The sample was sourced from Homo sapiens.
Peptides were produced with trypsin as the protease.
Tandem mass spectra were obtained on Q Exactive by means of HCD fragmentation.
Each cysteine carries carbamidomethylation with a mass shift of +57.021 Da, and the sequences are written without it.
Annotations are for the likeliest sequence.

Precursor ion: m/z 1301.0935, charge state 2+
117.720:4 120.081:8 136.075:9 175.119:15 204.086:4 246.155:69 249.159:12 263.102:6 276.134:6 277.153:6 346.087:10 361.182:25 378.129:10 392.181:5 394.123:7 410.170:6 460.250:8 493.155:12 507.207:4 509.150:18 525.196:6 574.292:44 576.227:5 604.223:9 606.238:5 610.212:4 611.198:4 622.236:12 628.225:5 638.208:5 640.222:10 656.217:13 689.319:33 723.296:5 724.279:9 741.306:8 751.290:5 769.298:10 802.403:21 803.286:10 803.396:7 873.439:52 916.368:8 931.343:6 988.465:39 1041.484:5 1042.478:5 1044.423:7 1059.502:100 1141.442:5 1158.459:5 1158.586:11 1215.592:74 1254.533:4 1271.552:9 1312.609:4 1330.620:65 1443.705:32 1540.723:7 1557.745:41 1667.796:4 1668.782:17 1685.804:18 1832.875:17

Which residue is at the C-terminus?
Arginine (R).

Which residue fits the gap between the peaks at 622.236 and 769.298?
Gap of 147.062 observed, consistent with residue mass 147.068 for phenylalanine (F).

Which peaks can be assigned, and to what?
m/z 175.12: y1
m/z 246.16: y2
m/z 361.18: y3
m/z 460.25: y4
m/z 574.29: y5
m/z 689.32: y6
m/z 802.40: y7
m/z 873.44: y8
m/z 988.47: y9
m/z 1059.50: y10
m/z 1215.59: y12
m/z 1330.62: y13
m/z 1443.71: y14
m/z 1557.75: y15
m/z 1685.80: y16
m/z 1832.88: y17
m/z 277.15: b2
m/z 392.18: b3
m/z 507.21: b4
m/z 622.24: b5
m/z 769.30: b6
m/z 916.37: b7
m/z 1044.42: b8
m/z 1271.55: b10
m/z 1041.48: y10-H2O
m/z 1042.48: y10-NH3
m/z 1312.61: y13-H2O
m/z 1540.72: y15-NH3
m/z 1667.80: y16-H2O
m/z 1668.78: y16-NH3
m/z 604.22: b5-H2O
m/z 751.29: b6-H2O
m/z 1141.44: b9-NH3
m/z 1254.53: b10-NH3
m/z 249.16: a2
m/z 741.31: a6
m/z 263.10: internal DF
m/z 276.13: internal FQ
m/z 346.09: internal DDD
m/z 378.13: internal DDF
m/z 394.12: internal YDD
m/z 410.17: internal DFF
m/z 493.16: internal DDDF
m/z 509.15: internal YDDD
m/z 525.20: internal DDFF
m/z 120.08: imm(F)
m/z 136.08: imm(Y)

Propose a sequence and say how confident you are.
1) IYDDDFFQNLDGVAN(+0.98)ALDNVDAR (high, 99%)